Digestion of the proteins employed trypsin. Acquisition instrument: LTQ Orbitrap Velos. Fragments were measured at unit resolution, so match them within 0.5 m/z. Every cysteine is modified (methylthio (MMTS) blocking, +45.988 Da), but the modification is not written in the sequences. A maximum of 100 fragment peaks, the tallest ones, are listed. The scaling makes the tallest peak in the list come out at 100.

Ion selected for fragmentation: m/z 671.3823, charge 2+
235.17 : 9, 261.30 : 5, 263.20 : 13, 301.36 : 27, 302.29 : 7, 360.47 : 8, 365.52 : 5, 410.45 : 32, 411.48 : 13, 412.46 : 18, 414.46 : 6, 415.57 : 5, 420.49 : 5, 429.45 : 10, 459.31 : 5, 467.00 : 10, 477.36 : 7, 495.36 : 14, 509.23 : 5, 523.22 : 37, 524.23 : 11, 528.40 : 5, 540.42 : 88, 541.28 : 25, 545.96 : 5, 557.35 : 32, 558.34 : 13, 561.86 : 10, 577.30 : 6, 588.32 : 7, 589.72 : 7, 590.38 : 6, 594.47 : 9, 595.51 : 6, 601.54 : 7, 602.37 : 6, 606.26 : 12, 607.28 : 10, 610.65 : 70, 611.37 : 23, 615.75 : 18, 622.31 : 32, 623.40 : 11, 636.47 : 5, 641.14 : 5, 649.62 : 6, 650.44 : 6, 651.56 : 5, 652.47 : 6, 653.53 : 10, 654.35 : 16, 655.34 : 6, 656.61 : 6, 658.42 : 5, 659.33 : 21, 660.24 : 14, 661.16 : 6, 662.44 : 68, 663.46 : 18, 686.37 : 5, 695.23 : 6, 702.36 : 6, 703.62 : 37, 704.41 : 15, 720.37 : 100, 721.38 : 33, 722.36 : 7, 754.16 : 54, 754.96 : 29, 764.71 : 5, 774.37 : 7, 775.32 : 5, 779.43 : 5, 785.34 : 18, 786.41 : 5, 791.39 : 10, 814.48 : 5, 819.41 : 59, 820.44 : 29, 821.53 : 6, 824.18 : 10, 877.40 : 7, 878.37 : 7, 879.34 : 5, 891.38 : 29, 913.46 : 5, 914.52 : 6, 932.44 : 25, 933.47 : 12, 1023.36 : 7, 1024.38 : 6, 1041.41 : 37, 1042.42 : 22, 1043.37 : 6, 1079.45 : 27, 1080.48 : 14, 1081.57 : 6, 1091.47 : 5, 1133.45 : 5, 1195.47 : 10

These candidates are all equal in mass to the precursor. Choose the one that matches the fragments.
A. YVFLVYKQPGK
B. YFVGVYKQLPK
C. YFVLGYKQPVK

It's A: YVFLVYKQPGK. b and y ions matched to peaks: 19 for A, 6 for B and 7 for C.

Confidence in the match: secure, 99%
Interpreted peaks: y6 (720.37); y9²⁺ (540.42); precursor-H2O²⁺ (662.44); y7 (819.41); b8 (1041.41); b4 (523.22); y6 13C (721.38); b5 (622.31); y7²⁺ (410.45); y5 (557.35); y7 13C (820.44); y9 (1079.45); y3 (301.36); y8 (932.44); b8 13C (1042.42); b6 (785.34); y9 13C (1080.48); a4 (495.36); y5 13C (558.34); b2 (263.20); y8 13C (933.47); b5 13C (623.40); b4 13C (524.23); b10 (1195.47); y8²⁺ (467.00); a2 (235.17); b7 (913.46); b6 13C (786.41)